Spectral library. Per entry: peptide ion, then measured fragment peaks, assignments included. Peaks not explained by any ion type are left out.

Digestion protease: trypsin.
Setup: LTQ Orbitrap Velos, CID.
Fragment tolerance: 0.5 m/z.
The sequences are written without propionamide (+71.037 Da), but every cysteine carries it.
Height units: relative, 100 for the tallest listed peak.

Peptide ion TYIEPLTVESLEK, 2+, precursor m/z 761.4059
  1015.63 100 y9
  1016.60 34 y9 13C
  1144.64 33 y10
  1257.75 28 y11
  507.26 18 b4
  1258.76 13 y11 13C
  1145.62 13 y10 13C
  237.05 10 a2
  265.04 10 b2
  629.48 9 y11++
  378.15 9 b3
  805.45 6 y7
  704.50 6 y6
  605.34 5 y5
  918.57 4 y8
  489.25 3 b4-H2O
  476.36 3 y4
  479.18 3 a4
  818.53 3 b7
  1046.53 2 b9
  717.43 2 b6
  710.90 2 y12++
  752.61 2 parent-H2O++
  572.97 2 y10++
  917.61 2 b8
  620.41 2 y11-H2O++
  606.44 1 y5 13C
  806.55 1 y7 13C
  1047.59 1 b9 13C
  705.40 1 y6 13C
Assignment confidence: secure, 99%

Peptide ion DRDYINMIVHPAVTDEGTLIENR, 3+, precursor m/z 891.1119
  853.10 100 y22+++
  1414.72 88 y13
  1120.65 87 b9
  1257.65 55 b10
  708.08 52 y13++
  1415.72 48 y13 13C
  1121.56 47 b9 13C
  629.48 44 b10++
  1147.70 43 y10
  1258.70 39 b10 13C
  931.54 35 y8
  713.60 35 b12++
  870.80 34 b15++
  1021.52 30 b8
  935.67 27 b16++
  908.37 22 b7
  802.56 21 y7
  1148.60 20 y10 13C
  1046.42 19 y9
  1246.70 19 y11
  762.85 18 b13++ or y20+++
  1317.71 17 y12
  1247.77 17 y11 13C
  1022.46 16 b8 13C
  826.14 14 y15++
  813.45 14 b14++
  1551.86 12 y14
  932.56 11 y8 13C
  1047.45 10 y9 13C
  1318.72 9 y12 13C
  909.37 8 b7 13C
  531.34 7 y4
Assignment confidence: secure, 99%

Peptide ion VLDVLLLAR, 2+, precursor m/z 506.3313
  799.55 100 y7
  585.48 53 y5
  472.34 49 y4
  359.22 34 y3
  766.47 33 b7
  653.45 30 b6
  540.31 30 b5
  427.20 24 b4
  246.10 16 y2
  684.52 15 y6
  213.10 14 b2
  328.14 13 b3
  185.07 12 a2
  497.41 10 parent-H2O++
  837.53 8 b8
  800.43 8 y7 13C
  912.62 6 y8
  175.12 4 y1
  586.36 3 y5 13C
  473.49 2 y4 13C
  228.12 2 y2-H2O
  767.58 2 b7 13C
  522.30 2 b5-H2O
  913.52 2 y8 13C
  748.43 2 b7-H2O
Assignment confidence: secure, 99%

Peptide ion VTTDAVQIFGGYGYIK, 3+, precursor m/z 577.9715
  757.46 100 y7
  828.49 56 b8
  452.90 46 y8++
  488.41 44 b9++ or b5
  904.54 35 y8
  758.42 34 y7 13C
  700.45 34 y6
  715.39 34 b7
  414.85 23 b8++
  766.62 22 y14++
  829.50 19 b8 13C
  793.64 17 b15++
  509.46 16 y9++
  905.60 16 y8 13C
  470.37 16 b5-H2O
  587.33 15 b6
  480.35 12 y4
  516.70 12 b10++
  716.42 11 b7 13C
  810.48 10 b8-H2O
  643.44 10 y5
  701.43 10 y6 13C
  1017.64 8 y9
  423.37 7 y3
  1018.58 5 y9 13C
  588.38 4 b6 13C
  811.56 4 b8-H2O 13C
  201.17 3 b2
  481.37 3 y4 13C
  644.46 3 y5 13C
Assignment confidence: secure, 99%

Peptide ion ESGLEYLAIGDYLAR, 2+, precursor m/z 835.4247
  694.41 100 y6
  878.51 53 y8
  807.49 44 y7
  976.51 35 b9
  1154.73 25 y10
  991.64 23 y9
  695.39 23 y6 13C
  792.38 19 b7
  845.41 19 b8-H2O
  863.47 18 b8
  977.53 18 b9 13C
  879.50 17 y8 13C
  637.39 16 y5
  808.50 15 y7 13C
  774.38 14 b7-H2O
  992.62 12 y9 13C
  661.32 12 b6-H2O
  1283.64 11 y11
  1155.69 10 y10 13C
  1033.58 8 b10
  522.37 7 y4
  679.34 7 b6
  846.49 6 b8-H2O 13C
  1424.71 6 b13
  793.46 6 b7 13C
  775.48 5 b7-H2O 13C
  864.47 5 b8 13C
  498.25 5 b5-H2O
  638.39 4 y5 13C
  1284.74 4 y11 13C
  1034.58 4 b10 13C
  1311.62 4 b12
  1425.80 4 b13 13C
  1495.78 3 b14
  1496.85 3 b14 13C
  516.33 2 b5
  948.55 2 a9
  789.50 2 y7-H2O
  1312.63 2 b12 13C
  369.27 2 b4-H2O
  680.53 2 b6 13C
  523.31 2 y4 13C
Assignment confidence: secure, 99%

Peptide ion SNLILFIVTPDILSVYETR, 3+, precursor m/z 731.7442
  753.66 100 y13++
  647.34 84 y11++
  688.45 65 b6
  568.46 63 y4
  597.04 56 y10++
  900.51 50 b8
  696.96 46 y12++
  883.73 43 y15++
  804.60 43 b15-H2O++
  826.93 35 y14++
  1192.82 31 y10
  1001.78 23 b9
  671.39 23 b6-NH3
  813.49 21 b15++
  874.67 20 y15-H2O++
  744.47 18 y13-H2O++
  895.32 17 b16++
  667.39 17 y5
  867.57 17 y7
  541.48 16 b5
  801.62 15 b7
  940.40 13 y16++
  587.90 12 y10-H2O++
  569.38 11 y4 13C
  784.57 11 b7-NH3
  1326.97 9 b12
  689.51 8 b6 13C
  996.58 8 y17++
  1293.80 8 y11
  428.29 8 b4
  868.60 7 y7 13C
  672.51 7 b6-NH3 13C
  668.40 7 y5 13C
  1002.68 7 b9 13C
  405.32 7 y3
  1193.74 6 y10 13C
  276.26 5 y2
  802.63 5 b7 13C
Assignment confidence: secure, 99%